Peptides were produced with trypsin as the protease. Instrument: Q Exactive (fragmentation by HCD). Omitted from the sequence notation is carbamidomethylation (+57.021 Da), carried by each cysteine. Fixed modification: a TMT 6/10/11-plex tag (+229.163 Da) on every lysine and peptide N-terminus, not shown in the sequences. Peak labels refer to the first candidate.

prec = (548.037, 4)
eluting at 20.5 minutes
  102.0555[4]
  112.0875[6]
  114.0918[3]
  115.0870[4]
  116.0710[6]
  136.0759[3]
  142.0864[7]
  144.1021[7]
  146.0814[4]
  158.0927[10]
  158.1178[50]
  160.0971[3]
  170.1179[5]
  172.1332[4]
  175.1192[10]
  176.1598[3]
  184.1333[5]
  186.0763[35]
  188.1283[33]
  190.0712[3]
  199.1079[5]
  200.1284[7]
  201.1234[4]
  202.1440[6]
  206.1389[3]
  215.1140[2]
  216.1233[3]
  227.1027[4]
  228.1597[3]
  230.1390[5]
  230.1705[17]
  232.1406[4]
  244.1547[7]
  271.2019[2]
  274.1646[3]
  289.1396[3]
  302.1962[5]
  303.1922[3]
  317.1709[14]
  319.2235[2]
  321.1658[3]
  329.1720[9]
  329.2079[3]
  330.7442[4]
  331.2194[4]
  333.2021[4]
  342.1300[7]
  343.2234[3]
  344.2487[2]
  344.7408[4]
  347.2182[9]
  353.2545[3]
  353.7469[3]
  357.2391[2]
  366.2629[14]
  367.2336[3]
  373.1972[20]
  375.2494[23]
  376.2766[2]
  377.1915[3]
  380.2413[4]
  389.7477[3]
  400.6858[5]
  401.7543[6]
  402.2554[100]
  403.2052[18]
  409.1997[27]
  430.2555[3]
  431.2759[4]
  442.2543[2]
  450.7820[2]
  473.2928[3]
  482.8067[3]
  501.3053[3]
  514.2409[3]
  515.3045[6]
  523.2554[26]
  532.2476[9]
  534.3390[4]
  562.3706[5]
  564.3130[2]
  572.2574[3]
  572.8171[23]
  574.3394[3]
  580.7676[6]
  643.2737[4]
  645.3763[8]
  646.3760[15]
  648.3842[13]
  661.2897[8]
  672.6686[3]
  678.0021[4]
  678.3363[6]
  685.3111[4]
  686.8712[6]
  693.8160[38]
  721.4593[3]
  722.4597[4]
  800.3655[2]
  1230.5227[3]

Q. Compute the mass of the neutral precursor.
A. The m/z less the proton mass (1.00728), all multiplied by 4, is 2188.119 Da.

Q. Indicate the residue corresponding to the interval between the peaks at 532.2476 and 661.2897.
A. The match is glutamate (E): gap 129.0421, residue mass 129.0426.

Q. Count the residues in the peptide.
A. The peptide has 15 residues.

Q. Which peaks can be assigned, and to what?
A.
175.1192,y1 +R
232.1406,y2 +G
403.2052,y4 +GN
532.2476,y5 +E
661.2897,y6 +E
409.1997,y7²⁺ +R
523.2554,y9²⁺ +LD
580.7676,y10²⁺ +D
693.8160,y12²⁺ +PE
331.2194,b1 +T
344.7408,b2²⁺ +K
402.2554,b3²⁺ +D
450.7820,b4²⁺ +P
515.3045,b5²⁺ +E
572.8171,b6²⁺ +D
686.8712,b8²⁺ +LD
158.0927,y1-NH3
215.1140,y2-NH3
514.2409,y5-H2O
643.2737,y6-H2O
800.3655,y7-NH3
400.6858,y7-NH3²⁺
572.2574,y10-NH3²⁺
342.1300,int(DPE)
102.0555,immonium E
112.0875,immonium R-NH3
230.1705,whole tag

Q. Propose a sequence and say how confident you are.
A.
* TKDPEDLDREEGNGR, probability 0.99